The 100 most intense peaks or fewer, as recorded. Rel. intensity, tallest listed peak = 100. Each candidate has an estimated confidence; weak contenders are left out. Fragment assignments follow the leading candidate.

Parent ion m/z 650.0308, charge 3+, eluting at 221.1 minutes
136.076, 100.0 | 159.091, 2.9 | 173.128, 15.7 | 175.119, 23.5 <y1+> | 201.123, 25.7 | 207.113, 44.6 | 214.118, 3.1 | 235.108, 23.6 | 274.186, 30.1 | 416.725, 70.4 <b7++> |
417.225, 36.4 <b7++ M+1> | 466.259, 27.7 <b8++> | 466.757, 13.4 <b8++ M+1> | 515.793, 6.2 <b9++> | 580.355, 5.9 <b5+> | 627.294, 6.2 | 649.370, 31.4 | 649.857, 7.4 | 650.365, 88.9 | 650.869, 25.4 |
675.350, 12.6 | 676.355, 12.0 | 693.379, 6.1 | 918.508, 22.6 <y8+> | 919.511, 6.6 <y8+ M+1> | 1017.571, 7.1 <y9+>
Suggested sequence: RQVPVHDVVTMVDALLR
Match probability: 90%
Modifications: none
Mass error: -0.9 ppm
Bond coverage: 5 of 16
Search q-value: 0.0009
From protein: Oxidoreductase, short-chain dehydrogenase/reductase family (PP_2507, Q88JY6)
Residues: 202-218
Stretches of unproven order: R1-V5, H6-D7, T10-L16

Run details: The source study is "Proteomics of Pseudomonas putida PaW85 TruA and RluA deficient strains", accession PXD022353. Derived from Pseudomonas putida KT2440. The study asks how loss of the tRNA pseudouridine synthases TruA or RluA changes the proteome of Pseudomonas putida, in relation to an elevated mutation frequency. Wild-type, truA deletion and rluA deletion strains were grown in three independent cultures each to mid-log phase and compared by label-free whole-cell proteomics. Conditions of this sample: strain: PaW85 (KT2440 isogenic); material: whole cells; genotype: rluA deletion; medium: M9 glucose + casamino acids; time: mid-log phase. Digest: trypsin. Spectra from LTQ Orbitrap XL.